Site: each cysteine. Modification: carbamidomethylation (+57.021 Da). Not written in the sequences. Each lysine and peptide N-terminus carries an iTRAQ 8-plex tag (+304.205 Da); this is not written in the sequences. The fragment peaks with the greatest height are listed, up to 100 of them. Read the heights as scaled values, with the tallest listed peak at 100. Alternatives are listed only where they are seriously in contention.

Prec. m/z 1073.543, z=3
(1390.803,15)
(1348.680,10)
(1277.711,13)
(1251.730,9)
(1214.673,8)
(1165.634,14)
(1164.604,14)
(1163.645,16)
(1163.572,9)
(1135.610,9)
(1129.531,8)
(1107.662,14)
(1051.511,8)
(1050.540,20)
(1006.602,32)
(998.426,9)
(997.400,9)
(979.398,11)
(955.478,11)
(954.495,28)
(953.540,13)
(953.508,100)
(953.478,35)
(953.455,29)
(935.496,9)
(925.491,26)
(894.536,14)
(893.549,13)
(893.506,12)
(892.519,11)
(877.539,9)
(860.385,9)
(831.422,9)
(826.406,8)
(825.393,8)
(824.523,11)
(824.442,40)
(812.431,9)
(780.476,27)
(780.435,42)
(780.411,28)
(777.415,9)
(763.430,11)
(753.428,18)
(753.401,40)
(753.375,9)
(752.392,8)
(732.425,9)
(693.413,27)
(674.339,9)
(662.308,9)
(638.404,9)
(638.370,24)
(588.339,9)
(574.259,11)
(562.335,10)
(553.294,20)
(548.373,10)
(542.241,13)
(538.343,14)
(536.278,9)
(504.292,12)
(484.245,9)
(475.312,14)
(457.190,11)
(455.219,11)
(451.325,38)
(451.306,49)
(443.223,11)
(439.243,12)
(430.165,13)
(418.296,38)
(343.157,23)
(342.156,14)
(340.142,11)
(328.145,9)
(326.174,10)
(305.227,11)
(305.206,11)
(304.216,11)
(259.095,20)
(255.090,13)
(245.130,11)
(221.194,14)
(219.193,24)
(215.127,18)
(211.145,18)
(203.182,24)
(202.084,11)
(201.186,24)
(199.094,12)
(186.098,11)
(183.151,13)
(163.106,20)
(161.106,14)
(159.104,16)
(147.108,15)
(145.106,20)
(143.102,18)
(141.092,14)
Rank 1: LGYDAEPLLNDMSDEGSTLISNQK 99%
Modifications: only the fixed ones
Calculated mass: 3217.6274 Da
Bonds covered: 16 of 23
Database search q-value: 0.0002
Organism: Arachis hypogaea
Annotated peaks: 451.33 = y(1) | 693.41 = y(3) | 780.44 = y(4) | 893.55 = y(5) | 1006.60 = y(6) | 1107.66 = y(7) | 1251.73 = y(9) | 418.30 = b(1) | 475.31 = b(2) | 638.37 = b(3) | 753.40 = b(4) | 824.44 = b(5) | 953.48 = b(6) | 1050.54 = b(7) | 1163.65 = b(8) | 1390.80 = b(10) | 562.34 = y(2)-NH3 | 763.43 = y(4)-NH3 | 935.50 = b(6)-H2O | 925.49 = a(6) | 1135.61 = a(8) | 343.16 = internal-LND | 443.22 = internal-ISNQ | 553.29 = internal-PLLND | 305.21 = intact tag | 954.50 = b(6) M+1

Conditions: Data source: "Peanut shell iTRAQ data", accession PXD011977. The specimen is from Arachis hypogaea. Sample conditions: run type: fraction series; material: shell; extract: high-pH reversed-phase peptide fraction; itraq channels: mixed treatment conditions. The proteins underwent trypsin digestion. Instrument = TripleTOF 5600.